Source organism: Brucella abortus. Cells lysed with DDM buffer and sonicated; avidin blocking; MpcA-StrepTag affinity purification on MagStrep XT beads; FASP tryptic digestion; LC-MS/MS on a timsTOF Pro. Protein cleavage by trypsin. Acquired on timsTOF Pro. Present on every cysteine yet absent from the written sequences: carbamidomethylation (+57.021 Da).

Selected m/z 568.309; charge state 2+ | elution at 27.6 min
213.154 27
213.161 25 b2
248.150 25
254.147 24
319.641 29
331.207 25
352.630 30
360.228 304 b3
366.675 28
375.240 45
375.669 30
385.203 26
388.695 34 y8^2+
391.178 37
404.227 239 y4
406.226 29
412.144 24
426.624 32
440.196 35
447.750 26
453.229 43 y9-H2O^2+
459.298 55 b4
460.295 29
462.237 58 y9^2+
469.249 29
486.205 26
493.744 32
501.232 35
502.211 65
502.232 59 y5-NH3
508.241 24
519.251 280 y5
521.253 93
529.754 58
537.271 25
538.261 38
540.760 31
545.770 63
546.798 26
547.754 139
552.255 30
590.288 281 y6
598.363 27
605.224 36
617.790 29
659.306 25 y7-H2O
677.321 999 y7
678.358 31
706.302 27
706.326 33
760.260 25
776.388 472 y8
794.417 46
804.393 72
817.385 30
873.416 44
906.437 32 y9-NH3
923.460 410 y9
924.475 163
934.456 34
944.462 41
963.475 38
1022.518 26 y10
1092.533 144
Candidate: IVFVSADGATR, 99%
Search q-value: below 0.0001; From protein: Ferredoxin, 2Fe-2S (BruAb1_1031, Q57DA3); Location: 4-14; Precursor neutral mass: 1134.603 Da; Residues the ladder does not order: G8-R11